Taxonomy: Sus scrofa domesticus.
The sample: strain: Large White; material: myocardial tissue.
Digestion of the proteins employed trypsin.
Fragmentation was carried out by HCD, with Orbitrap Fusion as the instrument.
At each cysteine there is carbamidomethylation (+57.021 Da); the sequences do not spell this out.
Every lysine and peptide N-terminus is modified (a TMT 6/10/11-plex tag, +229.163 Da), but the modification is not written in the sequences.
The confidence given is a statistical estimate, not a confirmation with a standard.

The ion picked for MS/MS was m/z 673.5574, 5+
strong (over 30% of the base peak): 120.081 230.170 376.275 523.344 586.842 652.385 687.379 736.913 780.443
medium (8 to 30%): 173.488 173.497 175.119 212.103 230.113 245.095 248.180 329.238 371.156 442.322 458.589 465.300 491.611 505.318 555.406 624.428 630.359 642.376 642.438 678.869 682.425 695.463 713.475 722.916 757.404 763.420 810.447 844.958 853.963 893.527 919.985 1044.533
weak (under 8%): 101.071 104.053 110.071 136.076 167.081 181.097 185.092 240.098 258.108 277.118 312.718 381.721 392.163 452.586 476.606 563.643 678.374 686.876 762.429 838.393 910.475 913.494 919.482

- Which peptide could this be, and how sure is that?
  KRADGAN[+0.9840]SNVFSMFEQTQIQEFK
Assignment confidence: high

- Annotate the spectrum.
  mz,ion
101.071,imm Q
104.053,imm M
120.081,imm F
212.103,int QT-H2O
230.113,int QT
230.170,tag ion
240.098,int EQ-H2O
258.108,int EQ
277.118,int FE
376.275,y1
381.721,y4-H2O²⁺
458.589,b9³⁺
465.300,b4²⁺
491.611,b10³⁺
523.344,y2
586.842,b7²⁺
630.359,b8²⁺
652.385,y3
678.374,b9-H2O²⁺
678.869,b9-NH3²⁺
687.379,b9²⁺
736.913,b10²⁺
762.429,y4-H2O
763.420,y4-NH3
780.443,y4
810.447,b11²⁺
844.958,b12-H2O²⁺
853.963,b12²⁺
893.527,y5
910.475,b13-H2O²⁺
919.482,b13²⁺
919.985,b13²⁺ 13C

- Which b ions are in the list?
  b4, b7, b8, b9, b10, b11, b12 and b13.

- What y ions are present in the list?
  y1, y2, y3, y4 and y5.

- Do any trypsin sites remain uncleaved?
  Missed sites: 2, after K1 and R2.